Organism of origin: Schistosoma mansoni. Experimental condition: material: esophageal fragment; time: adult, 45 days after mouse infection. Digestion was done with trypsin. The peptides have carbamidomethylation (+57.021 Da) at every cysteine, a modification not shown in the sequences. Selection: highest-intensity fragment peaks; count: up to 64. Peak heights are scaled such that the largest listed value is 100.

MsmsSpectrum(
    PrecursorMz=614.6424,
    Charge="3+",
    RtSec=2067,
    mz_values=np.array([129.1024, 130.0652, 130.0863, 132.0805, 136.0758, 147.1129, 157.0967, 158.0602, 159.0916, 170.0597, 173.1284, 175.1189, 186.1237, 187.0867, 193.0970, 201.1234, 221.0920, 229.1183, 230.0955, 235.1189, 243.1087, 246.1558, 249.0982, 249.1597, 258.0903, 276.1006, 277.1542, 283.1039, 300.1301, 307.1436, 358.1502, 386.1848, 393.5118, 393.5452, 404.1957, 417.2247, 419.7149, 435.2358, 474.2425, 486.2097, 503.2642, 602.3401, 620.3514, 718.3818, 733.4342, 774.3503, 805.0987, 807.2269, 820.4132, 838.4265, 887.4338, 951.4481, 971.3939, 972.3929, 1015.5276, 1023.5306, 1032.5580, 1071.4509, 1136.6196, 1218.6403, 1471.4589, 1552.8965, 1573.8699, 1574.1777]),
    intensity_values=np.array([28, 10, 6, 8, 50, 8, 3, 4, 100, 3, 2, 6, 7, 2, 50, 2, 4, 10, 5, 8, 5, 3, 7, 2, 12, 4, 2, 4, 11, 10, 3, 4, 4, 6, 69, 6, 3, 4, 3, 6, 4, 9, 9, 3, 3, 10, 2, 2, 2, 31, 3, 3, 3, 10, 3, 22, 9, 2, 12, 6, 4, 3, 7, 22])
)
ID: GYWGNQIGKPHTVPCK
Reliability: 99%
Also possible: none found
Modified residues: only the fixed ones
Matched intensity: 71%
Bonds covered: 9 of 15
Residues whose order the peaks leave open: G1-Y2, G4-Q6, G8-K9, P10-T12
Ion assignments:
* 147.1129 = y1
* 307.1436 = y2
* 404.1957 = y3
* 503.2642 = y4
* 838.4265 = y7
* 419.7149 = y7++
* 1023.5306 = y9
* 1136.6196 = y10
* 718.3818 = y13++
* 221.0920 = b2
* 129.1024 = y1-H2O
* 130.0863 = y1-NH3
* 386.1848 = y3-H2O
* 820.4132 = y7-H2O
* 193.0970 = a2
* 173.1284 = internal TV-CO
* 186.1237 = internal GK
* 201.1234 = internal TV
* 230.0955 = internal PC-CO
* 235.1189 = internal PH
* 243.1087 = internal NQ
* 258.0903 = internal PC
* 300.1301 = internal GNQ
* 358.1502 = internal WGN
* 435.2358 = internal PHTV
* 486.2097 = internal WGNQ
* 136.0758 = imm(Y)
* 159.0916 = imm(W)